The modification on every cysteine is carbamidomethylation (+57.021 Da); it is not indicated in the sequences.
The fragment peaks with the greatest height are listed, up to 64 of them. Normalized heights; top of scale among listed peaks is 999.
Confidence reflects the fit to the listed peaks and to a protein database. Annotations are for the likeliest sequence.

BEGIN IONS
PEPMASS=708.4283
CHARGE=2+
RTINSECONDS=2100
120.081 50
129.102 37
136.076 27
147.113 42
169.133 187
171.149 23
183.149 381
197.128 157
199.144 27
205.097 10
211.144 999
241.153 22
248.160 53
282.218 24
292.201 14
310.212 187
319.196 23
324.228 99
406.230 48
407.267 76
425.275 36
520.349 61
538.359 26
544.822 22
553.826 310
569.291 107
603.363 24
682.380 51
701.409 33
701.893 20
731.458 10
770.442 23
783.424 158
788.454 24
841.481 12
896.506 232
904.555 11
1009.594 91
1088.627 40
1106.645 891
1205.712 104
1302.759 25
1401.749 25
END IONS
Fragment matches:
147.113: y1
248.160: y2
319.196: y3
406.230: y4
569.291: y5
682.380: y6
783.424: y7
896.506: y8
1009.594: y9
1106.645: y10
553.826: y10(2+)
1205.712: y11
603.363: y11(2+)
1302.759: y12
211.144: b2
310.212: b3
407.267: b4
520.349: b5
129.102: y1-H2O
1088.627: y10-H2O
544.822: y10-H2O(2+)
292.201: b3-H2O
183.149: a2
282.218: a3
169.133: int(PV-CO)
197.128: int(PV)
324.228: int(PLL)
425.275: int(PLLT)
538.359: int(PLLTI)
136.076: Imm-Y
Peptide call: LPVPLLTIYSATK [99%]
PTMs: none | Formula: C68H114N14O18 | Intensity explained: 94% | Protein match: Very-long-chain 3-oxoacyl-CoA reductase (HSD17B12, Q53GQ0) | Location: 194-206 | Organism: Homo sapiens | Precursor neutral mass: 1414.842 Da | Residues the ladder does not order: none

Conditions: Organism: Homo sapiens. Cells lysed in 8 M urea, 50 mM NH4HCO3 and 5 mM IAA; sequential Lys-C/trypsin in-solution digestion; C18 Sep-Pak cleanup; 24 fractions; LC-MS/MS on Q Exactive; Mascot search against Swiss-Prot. Fragmentation: HCD.